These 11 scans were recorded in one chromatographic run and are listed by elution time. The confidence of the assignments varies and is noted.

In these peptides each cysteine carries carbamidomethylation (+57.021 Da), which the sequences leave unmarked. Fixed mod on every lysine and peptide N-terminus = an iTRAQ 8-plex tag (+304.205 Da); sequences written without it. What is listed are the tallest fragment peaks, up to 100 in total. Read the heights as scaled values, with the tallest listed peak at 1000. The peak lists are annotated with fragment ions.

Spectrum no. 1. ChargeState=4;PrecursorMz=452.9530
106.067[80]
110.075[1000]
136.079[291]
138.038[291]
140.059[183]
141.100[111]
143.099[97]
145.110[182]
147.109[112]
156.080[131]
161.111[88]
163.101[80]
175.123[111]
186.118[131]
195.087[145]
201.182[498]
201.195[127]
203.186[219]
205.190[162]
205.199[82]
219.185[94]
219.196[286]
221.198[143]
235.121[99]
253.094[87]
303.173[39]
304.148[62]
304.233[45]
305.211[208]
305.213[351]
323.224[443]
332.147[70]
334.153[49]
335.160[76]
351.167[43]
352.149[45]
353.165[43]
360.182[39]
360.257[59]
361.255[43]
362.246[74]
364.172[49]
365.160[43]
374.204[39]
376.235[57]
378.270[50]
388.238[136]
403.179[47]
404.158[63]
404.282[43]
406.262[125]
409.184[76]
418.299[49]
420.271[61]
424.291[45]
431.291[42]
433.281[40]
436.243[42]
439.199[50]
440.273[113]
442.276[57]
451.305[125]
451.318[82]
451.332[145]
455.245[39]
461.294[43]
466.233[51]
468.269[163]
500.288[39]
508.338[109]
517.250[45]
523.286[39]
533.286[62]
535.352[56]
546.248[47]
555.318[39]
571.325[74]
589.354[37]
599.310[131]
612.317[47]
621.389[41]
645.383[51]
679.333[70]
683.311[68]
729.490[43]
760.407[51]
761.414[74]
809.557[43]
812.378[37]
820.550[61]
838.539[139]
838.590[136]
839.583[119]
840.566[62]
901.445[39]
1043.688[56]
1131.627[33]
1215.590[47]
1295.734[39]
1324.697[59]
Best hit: no confident match

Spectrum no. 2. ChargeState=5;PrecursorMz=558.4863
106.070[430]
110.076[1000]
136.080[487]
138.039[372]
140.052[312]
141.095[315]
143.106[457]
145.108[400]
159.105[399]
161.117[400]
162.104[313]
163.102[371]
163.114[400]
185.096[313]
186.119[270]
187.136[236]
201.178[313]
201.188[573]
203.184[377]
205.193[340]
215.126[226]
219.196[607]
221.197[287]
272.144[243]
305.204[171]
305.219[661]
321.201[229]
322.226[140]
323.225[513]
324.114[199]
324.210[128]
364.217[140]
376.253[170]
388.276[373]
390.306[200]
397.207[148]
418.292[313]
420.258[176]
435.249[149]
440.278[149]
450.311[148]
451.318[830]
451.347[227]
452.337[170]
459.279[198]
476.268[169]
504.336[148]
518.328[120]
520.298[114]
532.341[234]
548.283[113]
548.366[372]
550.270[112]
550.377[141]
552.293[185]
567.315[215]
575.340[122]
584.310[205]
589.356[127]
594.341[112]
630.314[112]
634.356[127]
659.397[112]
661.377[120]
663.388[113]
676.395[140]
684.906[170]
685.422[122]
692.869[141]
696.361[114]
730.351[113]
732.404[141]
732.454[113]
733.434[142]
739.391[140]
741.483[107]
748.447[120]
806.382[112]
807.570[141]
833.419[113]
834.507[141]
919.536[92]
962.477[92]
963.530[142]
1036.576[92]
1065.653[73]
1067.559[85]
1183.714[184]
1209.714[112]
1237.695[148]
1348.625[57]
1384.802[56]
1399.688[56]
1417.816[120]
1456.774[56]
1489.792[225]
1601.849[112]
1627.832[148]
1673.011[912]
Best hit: unassigned

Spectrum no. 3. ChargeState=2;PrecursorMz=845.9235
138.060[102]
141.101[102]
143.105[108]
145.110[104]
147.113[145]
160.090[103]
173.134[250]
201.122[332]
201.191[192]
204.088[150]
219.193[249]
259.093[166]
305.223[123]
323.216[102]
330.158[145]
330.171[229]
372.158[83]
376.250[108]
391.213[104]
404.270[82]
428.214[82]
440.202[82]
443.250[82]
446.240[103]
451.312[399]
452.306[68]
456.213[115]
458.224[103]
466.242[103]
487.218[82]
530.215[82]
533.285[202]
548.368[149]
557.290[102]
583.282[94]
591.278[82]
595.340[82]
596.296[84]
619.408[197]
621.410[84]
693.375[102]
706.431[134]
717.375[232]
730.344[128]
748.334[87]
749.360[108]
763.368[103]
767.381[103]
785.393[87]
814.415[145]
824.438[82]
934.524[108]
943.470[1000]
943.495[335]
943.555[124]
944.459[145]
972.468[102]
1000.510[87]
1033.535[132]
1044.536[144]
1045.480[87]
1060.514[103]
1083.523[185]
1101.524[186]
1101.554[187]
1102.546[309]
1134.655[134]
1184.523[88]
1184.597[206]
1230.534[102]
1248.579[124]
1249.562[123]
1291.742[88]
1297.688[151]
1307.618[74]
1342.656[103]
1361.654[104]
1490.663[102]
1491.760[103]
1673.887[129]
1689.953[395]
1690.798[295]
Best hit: no confident match

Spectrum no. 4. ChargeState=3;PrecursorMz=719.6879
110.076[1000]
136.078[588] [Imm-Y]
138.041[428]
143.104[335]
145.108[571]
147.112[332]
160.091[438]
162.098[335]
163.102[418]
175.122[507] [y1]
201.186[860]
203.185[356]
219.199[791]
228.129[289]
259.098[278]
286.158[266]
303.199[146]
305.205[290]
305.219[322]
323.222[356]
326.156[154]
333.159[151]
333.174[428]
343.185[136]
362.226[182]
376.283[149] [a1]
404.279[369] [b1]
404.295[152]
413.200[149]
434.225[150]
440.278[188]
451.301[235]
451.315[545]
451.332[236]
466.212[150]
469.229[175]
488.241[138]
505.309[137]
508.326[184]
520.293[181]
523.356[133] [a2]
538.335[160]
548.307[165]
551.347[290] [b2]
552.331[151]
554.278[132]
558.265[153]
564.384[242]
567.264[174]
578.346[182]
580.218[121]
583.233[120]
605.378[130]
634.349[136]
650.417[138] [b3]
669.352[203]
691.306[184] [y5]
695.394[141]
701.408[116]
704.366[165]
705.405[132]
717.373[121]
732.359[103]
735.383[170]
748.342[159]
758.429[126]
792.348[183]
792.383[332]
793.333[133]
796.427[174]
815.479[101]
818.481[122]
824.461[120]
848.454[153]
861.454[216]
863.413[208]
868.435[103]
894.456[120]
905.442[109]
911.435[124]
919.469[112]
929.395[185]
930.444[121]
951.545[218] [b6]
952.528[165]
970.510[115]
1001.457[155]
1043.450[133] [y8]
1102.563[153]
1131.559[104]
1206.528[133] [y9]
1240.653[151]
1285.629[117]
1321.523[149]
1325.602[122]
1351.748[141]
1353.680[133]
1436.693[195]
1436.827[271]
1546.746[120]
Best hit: VFVSVDYNHTMEQQR
Conf.: uncertain, 45%

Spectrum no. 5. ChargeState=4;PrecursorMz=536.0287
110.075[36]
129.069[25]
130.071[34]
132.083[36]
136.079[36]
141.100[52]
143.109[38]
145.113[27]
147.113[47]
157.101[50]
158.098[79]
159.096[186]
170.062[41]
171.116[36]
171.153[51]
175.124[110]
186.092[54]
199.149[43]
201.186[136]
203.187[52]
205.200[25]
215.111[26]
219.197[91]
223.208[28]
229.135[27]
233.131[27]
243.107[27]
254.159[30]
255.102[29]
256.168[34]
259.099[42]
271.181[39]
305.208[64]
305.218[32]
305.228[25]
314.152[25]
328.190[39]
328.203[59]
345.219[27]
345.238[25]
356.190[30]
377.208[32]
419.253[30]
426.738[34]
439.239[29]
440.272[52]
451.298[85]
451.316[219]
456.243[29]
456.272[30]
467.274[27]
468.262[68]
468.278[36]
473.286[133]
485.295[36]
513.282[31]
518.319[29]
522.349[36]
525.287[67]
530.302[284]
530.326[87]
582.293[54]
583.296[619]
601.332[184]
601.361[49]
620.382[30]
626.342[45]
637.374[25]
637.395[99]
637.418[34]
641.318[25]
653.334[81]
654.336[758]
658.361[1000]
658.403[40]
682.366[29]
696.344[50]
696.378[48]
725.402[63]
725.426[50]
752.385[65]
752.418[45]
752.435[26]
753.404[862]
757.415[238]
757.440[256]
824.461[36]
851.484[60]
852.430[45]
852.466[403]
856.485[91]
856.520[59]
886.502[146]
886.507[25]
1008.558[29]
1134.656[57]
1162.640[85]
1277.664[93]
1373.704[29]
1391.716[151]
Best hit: no confident match

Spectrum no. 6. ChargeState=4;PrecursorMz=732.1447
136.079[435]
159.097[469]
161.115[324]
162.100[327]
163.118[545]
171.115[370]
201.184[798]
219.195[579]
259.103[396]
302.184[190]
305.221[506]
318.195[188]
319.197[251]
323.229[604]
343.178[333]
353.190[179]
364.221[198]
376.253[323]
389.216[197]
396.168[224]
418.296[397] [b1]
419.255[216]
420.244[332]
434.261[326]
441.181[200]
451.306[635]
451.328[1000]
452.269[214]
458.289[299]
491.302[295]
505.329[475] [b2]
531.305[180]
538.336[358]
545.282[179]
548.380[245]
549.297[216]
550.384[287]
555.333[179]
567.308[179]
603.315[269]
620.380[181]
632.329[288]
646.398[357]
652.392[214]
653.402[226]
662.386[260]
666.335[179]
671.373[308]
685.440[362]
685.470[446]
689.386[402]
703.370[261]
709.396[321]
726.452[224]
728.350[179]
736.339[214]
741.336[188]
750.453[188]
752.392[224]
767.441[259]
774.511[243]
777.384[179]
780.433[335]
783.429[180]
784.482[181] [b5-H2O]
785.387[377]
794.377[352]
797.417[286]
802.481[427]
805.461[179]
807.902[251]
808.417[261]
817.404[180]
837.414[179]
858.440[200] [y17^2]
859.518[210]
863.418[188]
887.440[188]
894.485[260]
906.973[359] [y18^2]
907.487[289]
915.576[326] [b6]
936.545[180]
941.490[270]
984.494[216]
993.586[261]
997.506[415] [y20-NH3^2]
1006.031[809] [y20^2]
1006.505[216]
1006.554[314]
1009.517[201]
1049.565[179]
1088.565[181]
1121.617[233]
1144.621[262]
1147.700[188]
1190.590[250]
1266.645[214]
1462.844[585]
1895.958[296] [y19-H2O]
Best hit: LSPSIIPTPTPATRPLSTATTATGNR
Conf.: outside chance, 30%
Also possible: LSPSIIPTPTPATRPISTATTATGNR (outside chance, 30%)

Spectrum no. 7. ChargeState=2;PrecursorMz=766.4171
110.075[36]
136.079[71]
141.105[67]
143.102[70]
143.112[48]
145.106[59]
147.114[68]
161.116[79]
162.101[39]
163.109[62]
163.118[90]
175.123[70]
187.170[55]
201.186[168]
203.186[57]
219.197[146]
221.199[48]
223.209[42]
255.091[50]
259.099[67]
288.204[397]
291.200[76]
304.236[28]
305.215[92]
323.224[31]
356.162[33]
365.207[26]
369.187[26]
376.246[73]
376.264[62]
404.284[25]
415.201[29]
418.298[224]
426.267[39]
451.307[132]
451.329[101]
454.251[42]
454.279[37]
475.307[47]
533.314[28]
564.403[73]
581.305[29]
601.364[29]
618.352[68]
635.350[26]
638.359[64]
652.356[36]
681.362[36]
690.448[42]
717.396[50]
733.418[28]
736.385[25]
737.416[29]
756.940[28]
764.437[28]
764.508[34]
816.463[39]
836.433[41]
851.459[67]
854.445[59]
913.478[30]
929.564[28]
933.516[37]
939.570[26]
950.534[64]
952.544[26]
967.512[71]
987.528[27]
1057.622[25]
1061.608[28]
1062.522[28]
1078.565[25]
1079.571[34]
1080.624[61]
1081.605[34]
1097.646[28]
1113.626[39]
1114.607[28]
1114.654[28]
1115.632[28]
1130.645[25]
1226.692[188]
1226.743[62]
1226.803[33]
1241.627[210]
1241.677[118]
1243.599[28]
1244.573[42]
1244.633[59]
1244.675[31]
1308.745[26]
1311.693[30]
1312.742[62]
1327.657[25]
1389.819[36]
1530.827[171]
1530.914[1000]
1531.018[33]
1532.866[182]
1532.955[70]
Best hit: no peptide assigned

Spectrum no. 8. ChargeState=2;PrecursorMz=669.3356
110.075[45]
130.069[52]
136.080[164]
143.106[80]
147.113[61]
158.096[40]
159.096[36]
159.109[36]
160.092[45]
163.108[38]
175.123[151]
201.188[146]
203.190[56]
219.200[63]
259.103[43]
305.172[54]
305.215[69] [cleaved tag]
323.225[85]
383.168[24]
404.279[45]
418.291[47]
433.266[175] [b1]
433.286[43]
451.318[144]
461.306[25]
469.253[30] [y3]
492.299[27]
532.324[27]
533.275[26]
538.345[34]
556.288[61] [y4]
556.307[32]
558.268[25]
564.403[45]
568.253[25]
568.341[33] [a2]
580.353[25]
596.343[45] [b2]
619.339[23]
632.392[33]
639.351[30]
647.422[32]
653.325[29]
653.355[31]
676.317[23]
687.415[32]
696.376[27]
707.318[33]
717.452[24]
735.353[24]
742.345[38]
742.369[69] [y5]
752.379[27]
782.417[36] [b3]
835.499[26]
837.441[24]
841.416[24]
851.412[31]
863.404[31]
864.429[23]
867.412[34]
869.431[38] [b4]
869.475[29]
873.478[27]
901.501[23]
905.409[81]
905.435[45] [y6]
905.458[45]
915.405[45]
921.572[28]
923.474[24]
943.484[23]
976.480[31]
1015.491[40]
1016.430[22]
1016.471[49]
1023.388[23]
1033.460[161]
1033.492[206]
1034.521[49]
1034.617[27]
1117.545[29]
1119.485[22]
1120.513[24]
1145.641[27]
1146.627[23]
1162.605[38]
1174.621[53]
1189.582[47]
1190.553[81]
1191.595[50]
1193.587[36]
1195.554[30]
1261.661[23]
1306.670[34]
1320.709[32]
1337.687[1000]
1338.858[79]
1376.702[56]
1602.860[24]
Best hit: QYWSFFR
Conf.: outside chance, 35%

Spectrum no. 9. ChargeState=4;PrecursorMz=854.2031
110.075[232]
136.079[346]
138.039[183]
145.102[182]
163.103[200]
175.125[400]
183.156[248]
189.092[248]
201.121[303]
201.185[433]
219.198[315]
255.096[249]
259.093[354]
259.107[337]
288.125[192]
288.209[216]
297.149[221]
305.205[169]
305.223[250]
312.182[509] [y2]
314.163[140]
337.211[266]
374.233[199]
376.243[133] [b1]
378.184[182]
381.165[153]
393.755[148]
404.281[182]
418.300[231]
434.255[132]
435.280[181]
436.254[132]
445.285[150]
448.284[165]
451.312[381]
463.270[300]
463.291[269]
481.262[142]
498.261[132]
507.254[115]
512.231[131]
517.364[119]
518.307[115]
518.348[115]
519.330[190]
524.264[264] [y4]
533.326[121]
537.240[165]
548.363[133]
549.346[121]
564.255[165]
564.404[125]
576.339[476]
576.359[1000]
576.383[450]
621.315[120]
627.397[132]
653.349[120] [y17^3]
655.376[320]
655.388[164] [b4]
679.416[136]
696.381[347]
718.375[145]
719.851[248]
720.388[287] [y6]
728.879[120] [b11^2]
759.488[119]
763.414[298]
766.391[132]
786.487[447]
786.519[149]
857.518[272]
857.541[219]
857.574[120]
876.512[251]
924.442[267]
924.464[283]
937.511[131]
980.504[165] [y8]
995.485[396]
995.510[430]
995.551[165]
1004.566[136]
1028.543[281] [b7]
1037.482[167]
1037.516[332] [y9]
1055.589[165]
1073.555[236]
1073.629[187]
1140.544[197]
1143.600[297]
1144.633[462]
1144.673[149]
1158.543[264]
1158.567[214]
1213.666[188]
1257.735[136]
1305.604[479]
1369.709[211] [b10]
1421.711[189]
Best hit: AAAHPFENVQSLLPPNSWLGPYPVPDHR
Conf.: outside chance, 35%

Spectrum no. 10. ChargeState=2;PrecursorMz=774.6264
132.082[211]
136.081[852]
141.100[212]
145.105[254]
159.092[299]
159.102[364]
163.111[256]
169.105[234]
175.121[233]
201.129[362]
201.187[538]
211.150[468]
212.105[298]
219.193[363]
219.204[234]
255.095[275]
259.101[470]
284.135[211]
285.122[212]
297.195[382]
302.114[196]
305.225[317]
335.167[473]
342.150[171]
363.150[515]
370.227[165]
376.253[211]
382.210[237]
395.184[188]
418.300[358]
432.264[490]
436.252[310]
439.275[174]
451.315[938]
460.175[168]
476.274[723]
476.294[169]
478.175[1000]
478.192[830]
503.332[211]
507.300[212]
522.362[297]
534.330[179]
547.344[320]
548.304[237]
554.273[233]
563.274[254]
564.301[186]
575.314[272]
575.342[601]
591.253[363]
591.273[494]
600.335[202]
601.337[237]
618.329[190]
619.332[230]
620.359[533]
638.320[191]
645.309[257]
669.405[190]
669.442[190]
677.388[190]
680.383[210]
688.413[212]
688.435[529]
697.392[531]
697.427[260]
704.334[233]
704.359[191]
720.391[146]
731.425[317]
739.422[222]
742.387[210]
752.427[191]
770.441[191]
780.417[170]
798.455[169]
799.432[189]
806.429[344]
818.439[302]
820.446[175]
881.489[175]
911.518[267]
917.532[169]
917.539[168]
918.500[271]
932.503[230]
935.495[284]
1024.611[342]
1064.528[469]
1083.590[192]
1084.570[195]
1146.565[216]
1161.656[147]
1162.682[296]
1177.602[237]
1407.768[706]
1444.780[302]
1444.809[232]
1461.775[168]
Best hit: unassigned

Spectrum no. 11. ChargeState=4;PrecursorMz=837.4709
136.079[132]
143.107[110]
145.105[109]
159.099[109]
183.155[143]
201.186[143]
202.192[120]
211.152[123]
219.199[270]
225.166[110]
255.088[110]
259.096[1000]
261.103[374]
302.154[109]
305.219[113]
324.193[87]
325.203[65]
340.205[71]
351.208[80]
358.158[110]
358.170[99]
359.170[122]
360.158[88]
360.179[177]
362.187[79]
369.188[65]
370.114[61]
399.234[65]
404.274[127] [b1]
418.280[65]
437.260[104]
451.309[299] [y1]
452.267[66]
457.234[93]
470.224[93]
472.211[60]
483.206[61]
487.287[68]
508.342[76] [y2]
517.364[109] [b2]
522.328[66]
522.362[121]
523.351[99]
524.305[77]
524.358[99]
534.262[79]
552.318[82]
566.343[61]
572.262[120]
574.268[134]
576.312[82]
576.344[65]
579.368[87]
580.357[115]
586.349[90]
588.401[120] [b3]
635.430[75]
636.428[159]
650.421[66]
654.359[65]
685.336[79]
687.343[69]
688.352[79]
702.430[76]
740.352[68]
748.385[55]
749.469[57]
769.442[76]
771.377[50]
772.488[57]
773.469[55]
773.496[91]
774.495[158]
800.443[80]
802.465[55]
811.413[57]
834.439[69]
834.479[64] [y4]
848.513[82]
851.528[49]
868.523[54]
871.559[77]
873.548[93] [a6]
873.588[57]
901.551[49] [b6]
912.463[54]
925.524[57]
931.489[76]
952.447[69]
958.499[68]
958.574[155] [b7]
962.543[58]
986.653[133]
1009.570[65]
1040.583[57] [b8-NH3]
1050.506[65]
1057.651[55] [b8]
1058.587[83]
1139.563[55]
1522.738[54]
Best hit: VIANQAGVPLLYVPLEAIMSEYYGK
Conf.: favoured, 65%

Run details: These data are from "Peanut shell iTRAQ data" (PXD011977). The sample under study is from Arachis hypogaea. Experimental condition: run type: fraction series; material: shell; extract: high-pH reversed-phase peptide fraction; itraq channels: mixed treatment conditions. Cleaved with trypsin. The instrument used was TripleTOF 5600.